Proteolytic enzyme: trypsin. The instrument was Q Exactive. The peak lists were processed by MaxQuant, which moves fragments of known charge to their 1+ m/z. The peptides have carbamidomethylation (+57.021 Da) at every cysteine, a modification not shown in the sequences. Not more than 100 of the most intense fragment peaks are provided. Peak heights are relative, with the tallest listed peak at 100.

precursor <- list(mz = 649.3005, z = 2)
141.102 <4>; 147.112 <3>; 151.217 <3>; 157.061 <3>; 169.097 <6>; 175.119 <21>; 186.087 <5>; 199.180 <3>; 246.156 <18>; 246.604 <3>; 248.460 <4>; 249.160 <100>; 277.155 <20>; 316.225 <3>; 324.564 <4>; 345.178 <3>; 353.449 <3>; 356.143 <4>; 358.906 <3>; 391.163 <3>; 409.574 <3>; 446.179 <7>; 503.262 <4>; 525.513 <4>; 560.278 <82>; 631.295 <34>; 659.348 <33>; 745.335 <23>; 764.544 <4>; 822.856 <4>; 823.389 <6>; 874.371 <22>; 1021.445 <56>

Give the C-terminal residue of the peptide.
Lysine, symbol K.

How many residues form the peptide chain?
Number of residues: 10.

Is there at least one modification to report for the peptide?
No modification to report.

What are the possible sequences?
YLFENPEEEK
Certainty: firm
Lower-ranked matches: n/a

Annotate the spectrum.
ion	m/z
a2	249.160
y8	1021.445
y5	631.295
y6	745.335
y7	874.371
b2	277.155
internal-PEE	356.143
y1	147.112
internal-FEN	391.163

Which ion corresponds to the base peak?
Peak m/z 249.160 -> a2: the first 2 residues (YL), charge 1+, minus CO.

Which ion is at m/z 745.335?
The identity of the m/z 745.335 peak is y6: the last 6 residues (NPEEEK), charge 1+.